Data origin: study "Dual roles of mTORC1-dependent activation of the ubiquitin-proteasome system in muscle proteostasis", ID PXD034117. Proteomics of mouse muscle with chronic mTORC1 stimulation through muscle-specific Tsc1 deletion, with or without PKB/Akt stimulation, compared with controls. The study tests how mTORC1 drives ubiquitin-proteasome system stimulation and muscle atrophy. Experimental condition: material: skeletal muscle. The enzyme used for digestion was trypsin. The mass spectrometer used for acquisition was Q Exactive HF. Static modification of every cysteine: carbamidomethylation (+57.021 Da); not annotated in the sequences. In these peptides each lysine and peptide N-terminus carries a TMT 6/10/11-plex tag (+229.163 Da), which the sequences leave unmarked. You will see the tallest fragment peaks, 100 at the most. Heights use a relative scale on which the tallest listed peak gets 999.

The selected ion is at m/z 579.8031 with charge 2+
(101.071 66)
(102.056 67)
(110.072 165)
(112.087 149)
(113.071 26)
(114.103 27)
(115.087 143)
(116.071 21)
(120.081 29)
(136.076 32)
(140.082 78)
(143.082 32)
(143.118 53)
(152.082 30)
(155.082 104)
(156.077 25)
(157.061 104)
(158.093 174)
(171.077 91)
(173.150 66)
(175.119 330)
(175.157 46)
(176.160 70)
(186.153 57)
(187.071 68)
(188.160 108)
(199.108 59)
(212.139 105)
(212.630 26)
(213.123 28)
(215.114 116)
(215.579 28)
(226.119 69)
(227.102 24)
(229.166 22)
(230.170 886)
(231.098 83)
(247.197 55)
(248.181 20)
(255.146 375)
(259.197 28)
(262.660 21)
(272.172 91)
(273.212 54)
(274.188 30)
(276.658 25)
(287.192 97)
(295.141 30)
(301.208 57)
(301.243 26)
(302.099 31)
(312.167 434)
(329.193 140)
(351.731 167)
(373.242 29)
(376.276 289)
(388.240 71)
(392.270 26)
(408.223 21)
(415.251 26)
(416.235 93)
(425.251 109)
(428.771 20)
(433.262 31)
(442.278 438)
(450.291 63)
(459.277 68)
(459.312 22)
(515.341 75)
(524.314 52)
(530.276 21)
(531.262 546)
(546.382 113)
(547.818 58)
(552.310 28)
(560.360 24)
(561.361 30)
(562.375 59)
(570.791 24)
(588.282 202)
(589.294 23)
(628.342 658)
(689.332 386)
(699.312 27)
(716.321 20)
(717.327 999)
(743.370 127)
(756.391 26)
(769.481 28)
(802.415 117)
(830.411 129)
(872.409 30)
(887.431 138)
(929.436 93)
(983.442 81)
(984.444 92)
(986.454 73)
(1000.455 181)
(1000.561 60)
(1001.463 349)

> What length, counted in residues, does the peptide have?
Residue count: 9.

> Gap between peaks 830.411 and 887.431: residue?
The residue mass of glycine (G) is 57.021, which matches the gap of 57.020.

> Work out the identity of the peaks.
m/z 102.06: imm. E
m/z 112.09: imm. R-NH3
m/z 155.08: int GP
m/z 158.09: y1-NH3
m/z 175.12: y1
m/z 187.07: int GE
m/z 230.17: whole tag
m/z 255.15: y2-NH3
m/z 259.20: a1
m/z 272.17: y2
m/z 287.19: b1
m/z 302.10: int EDG
m/z 312.17: y3-NH3
m/z 329.19: y3
m/z 388.24: a2
m/z 416.24: b2
m/z 425.25: y4-NH3
m/z 442.28: y4
m/z 531.26: b3
m/z 570.79: p-H2O^2
m/z 588.28: b4
m/z 628.34: y6
m/z 689.33: a5
m/z 699.31: b5-H2O
m/z 717.33: b5
m/z 743.37: y7
m/z 802.42: a6
m/z 830.41: b6
m/z 872.41: y8
m/z 887.43: b7

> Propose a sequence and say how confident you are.
GEDGEIGPR (high)

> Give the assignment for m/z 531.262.
Ion: b3. m/z: 531.262. Corresponds to the first 3 residues (GED), charge 1+.